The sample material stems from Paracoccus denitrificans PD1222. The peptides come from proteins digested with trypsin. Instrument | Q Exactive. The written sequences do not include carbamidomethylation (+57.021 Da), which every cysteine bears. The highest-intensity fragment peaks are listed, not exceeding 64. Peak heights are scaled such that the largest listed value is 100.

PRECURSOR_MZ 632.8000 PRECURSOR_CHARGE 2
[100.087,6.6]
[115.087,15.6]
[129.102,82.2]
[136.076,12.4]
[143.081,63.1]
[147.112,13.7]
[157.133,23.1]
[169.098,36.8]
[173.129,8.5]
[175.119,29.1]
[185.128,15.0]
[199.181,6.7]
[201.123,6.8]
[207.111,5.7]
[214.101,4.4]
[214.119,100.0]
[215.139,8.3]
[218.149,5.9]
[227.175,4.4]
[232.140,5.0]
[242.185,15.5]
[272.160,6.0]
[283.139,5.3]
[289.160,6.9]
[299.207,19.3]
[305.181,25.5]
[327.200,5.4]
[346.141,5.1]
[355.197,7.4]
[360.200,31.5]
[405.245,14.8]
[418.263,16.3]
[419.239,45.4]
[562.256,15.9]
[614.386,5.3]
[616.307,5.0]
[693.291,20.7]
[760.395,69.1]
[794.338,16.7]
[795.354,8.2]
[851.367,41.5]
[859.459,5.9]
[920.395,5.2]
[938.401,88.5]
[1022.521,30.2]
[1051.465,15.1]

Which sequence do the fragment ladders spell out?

Neutral mass 1263.585 Da (precursor m/z 632.8000, 2+).

For the y series, read from the C-terminus and start from water plus a proton (19.018):
y1 175.119: +156.101 = R
y2 232.140: +57.021 = G
y3 360.200: +128.060 = Q
y5 562.256: +202.056 = a gap, perhaps D + S
y6 693.291: +131.035 = M
y7 794.338: +101.047 = T
y8 851.367: +57.029 = G
y9 938.401: +87.034 = S
MH+ exceeds the last y ion by 326.19, corresponding to residues left unassigned

The b series is read from the N-terminus and starts from a proton (1.007):
b2 143.081: +142.074 = possibly A + A
b3 214.119: +71.038 = A
b4 327.200: +113.081 = L/I

These singly charged ions give only part of the sequence: (142.074 Da)ALSGTM(202.056 Da)QGR. Read L as L or I.

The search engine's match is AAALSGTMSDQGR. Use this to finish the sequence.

- AA: calculated 142.074, observed 142.074
- SD: calculated 202.059, observed 202.056
Calculated mass 1263.588 Da; observed 1263.585 Da.

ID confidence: 0.99
Ion assignments: 115.09 is a2, 143.08 is b2, 157.13 is internal AL-CO, 173.13 is internal LS-CO, 175.12 is y1, 185.13 is internal AL, 201.12 is internal LS, 214.12 is b3, 232.14 is y2, 272.16 is internal ALS, 299.21 is a4, 327.20 is b4, 360.20 is y3, 562.26 is y5, 693.29 is y6, 794.34 is y7, 851.37 is y8, 920.40 is y9-H2O, 938.40 is y9